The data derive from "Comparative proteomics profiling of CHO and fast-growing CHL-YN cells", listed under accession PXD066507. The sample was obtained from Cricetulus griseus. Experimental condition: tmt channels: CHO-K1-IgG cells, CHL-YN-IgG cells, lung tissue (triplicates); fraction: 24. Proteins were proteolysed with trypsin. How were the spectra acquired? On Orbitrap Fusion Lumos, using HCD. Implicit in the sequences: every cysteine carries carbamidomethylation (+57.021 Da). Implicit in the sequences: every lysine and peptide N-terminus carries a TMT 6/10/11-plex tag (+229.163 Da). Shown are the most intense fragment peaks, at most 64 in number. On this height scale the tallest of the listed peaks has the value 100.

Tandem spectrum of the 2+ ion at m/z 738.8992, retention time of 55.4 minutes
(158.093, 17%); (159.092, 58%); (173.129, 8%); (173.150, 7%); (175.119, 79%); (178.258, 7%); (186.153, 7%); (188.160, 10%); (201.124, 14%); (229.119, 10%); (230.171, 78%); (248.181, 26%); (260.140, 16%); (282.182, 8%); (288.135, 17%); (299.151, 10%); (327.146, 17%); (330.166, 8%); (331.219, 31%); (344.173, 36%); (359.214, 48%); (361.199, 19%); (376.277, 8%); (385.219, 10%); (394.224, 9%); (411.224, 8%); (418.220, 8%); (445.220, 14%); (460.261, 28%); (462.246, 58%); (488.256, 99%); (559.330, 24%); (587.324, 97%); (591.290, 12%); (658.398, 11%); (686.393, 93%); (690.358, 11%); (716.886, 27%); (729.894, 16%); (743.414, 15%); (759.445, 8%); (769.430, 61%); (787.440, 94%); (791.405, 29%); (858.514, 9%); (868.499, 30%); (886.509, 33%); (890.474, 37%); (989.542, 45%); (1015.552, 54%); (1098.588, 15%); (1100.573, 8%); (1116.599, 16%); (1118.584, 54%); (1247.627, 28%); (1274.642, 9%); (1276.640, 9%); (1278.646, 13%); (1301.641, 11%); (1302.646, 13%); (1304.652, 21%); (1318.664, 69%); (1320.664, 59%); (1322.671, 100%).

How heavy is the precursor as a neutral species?
It comes to 1475.784 Da, via (m/z − 1.00728) × 2.

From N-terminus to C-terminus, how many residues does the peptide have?
It contains 10 residues.

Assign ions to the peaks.
m/z 175.119: y1 +R
m/z 361.199: y2 +W
m/z 462.246: y3 +T
m/z 591.290: y4 +E
m/z 690.358: y5 +V
m/z 791.405: y6 +T
m/z 890.474: y7 +V
m/z 989.542: y8 +V
m/z 1118.584: y9 +E
m/z 359.214: b1 +E
m/z 488.256: b2 +E
m/z 587.324: b3 +V
m/z 686.393: b4 +V
m/z 787.440: b5 +T
m/z 886.509: b6 +V
m/z 1015.552: b7 +E
m/z 1116.599: b8 +T
m/z 158.093: y1-NH3
m/z 344.173: y2-NH3
m/z 445.220: y3-NH3
m/z 1100.573: y9-H2O
m/z 769.430: b5-H2O
m/z 868.499: b6-H2O
m/z 1098.588: b8-H2O
m/z 331.219: a1
m/z 460.261: a2
m/z 559.330: a3
m/z 658.398: a4
m/z 759.445: a5
m/z 858.514: a6
m/z 729.894: p-H2O^2
m/z 173.129: internal VT-CO
m/z 201.124: internal VT
m/z 229.119: internal EV
m/z 260.140: internal TW-CO
m/z 288.135: internal TW
m/z 330.166: internal TVE
m/z 159.092: imm W
m/z 230.171: whole tag

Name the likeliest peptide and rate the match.
EEVVTVETWR, 99%